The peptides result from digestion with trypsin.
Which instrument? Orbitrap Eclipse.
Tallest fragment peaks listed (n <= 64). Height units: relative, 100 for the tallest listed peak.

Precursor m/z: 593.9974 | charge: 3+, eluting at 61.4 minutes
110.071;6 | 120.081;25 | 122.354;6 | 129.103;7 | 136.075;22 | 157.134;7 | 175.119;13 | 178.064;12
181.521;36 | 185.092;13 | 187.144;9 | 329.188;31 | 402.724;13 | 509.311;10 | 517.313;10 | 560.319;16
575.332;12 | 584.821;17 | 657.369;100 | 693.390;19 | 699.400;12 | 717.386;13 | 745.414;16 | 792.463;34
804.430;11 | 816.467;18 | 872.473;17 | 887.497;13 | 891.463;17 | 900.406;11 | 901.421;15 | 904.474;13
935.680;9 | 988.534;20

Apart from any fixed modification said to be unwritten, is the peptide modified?
Negative.

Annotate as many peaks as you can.
120.081 Imm-F, 175.119 y1, 185.092 b2, 329.188 y7^2, 402.724 y8^2, 509.311 b5, 560.319 y6, 657.369 y7, 693.390 b7, 792.463 b8, 804.430 y8, 872.473 b9-NH3, 891.463 y9, 988.534 y10

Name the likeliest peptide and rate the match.
SPVKPPSVPSFPASGAVR - 99%